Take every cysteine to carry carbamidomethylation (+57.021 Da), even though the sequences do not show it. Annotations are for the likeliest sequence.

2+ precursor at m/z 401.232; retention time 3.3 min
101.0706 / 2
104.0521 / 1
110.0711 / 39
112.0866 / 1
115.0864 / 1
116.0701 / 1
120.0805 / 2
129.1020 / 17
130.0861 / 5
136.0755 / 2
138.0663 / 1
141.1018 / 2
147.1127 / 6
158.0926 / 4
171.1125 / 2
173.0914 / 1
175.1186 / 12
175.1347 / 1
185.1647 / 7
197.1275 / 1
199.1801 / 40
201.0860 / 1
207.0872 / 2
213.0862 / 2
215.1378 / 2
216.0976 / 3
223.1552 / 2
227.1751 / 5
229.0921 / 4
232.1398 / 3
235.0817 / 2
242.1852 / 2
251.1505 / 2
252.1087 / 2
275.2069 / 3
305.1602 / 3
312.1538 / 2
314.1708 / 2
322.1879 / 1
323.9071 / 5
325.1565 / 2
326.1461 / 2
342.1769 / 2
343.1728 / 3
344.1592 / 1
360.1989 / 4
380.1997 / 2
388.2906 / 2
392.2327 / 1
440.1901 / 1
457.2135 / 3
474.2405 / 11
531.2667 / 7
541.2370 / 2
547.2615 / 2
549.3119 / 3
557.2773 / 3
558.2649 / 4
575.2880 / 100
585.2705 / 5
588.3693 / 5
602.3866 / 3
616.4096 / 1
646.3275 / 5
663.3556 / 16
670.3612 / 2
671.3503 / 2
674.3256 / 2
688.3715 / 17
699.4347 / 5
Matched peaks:
ion	m/z
y5	575.2880
a2	199.1801
y6	688.3715
y1	175.1186
y4	474.2405
b2	227.1751
y3	360.1989
y5-17	558.2649
y1-17	158.0926
y3-17	343.1728
y2	232.1398
y4-17	457.2135
int(TN)	216.0976
y5-18	557.2773
Imm-Q	101.0706
y6-18	670.3612
int(IT)	215.1378
y6-17	671.3503
Imm-R-17	112.0866
int(IT-18)	197.1275
Top hit: LITNQGR, probability 0.99
Mods: none
Chemical formula: C33H60N12O11
Intensity explained: 53%
Backbone bonds with an ion: 6 of 6
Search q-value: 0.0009
Measured neutral mass: 800.449 Da
Residues whose order the peaks leave open: none

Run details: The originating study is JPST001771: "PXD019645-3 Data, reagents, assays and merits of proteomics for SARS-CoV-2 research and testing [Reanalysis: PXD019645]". Sample conditions: material: cells. Proteins were digested with trypsin. Tandem mass spectra were obtained on Orbitrap Fusion Lumos.